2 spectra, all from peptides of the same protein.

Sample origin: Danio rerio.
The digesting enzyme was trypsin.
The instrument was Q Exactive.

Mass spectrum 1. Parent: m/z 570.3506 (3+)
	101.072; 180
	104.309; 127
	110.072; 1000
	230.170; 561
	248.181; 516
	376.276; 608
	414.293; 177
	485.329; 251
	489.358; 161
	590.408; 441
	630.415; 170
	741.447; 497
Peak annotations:
| m/z | ion |
|---|---|
| 110.072 | imm(H) |
| 376.276 | y(1) |
| 230.170 | cleaved tag |
| 741.447 | b(5) |
| 590.408 | y(3) |
| 485.329 | b(3) |
| 101.072 | imm(Q) |
| 414.293 | b(2) |
| 489.358 | y(2) |
Sequence: (tmt)-AIAQQLQHTLK(tmt)
Conf.: high
Alternative assignments: none

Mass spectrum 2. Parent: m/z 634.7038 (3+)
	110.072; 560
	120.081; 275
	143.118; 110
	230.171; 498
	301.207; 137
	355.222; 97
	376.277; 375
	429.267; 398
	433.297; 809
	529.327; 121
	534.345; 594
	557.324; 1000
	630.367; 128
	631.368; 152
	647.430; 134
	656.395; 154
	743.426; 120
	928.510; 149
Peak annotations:
| m/z | ion |
|---|---|
| 557.324 | b(3) |
| 433.297 | y(2) |
| 534.345 | y(3) |
| 230.171 | cleaved tag |
| 429.267 | b(2) |
| 376.277 | y(1) |
| 656.395 | b(4) |
| 928.510 | b(7) |
| 301.207 | b(1) |
| 647.430 | y(4) |
| 529.327 | a(3) |
| 743.426 | b(5) |
Sequence: (tmt)-AQQVSQGLDVLTGK(tmt)
Conf.: high
Alternative assignments: none

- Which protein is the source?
  Vinculin (vclb, A0A0S2I7K2).

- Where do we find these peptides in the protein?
  AQQVSQGLDVLTGK (353-366), AIAQQLQHTLK (571-581).

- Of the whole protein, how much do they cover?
  Coverage 2% (25/1066 residues).